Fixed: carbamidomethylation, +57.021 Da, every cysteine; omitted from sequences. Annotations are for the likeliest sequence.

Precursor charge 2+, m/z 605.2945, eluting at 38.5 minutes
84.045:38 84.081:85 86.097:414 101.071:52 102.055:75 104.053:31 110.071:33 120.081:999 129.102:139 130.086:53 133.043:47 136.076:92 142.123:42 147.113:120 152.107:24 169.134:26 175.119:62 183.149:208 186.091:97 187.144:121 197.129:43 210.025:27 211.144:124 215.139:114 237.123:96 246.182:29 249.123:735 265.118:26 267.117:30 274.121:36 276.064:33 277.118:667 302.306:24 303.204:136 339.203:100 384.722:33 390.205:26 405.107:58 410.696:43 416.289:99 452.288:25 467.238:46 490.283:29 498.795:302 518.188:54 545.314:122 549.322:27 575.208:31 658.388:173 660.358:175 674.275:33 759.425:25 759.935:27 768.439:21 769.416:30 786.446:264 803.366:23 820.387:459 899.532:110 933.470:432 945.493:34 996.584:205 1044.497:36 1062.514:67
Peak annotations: y1 at 147.11, y2 at 246.18, y3 at 303.20, y4 at 416.29, y6 at 660.36, y7 at 820.39, y7++ at 410.70, y8 at 933.47, y8++ at 467.24, y9 at 1062.51, b2 at 277.12, b3 at 390.21, y1-H2O at 129.10, y1-NH3 at 130.09, y7-NH3 at 803.37, y9-H2O at 1044.50, a2 at 249.12, IC internal at 274.12, CD internal at 276.06, CDE internal at 405.11, EICD internal at 518.19, E-H2O immonium at 84.05, K-NH3 immonium at 84.08, L/I immonium at 86.10, E immonium at 102.06, F immonium at 120.08, C(cam) immonium at 133.04
Top hit: FEICDELGVK (99%)
Chemical formula: C53H84N12O18S
Precursor mass error: -0.2 ppm
Matched intensity: 64%
Bond coverage: 8 of 9
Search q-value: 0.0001
Neutral mass: 1208.574 Da

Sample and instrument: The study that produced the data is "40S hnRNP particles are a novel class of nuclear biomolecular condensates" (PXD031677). Biological source: Homo sapiens. Proteins were cut into peptides with trypsin.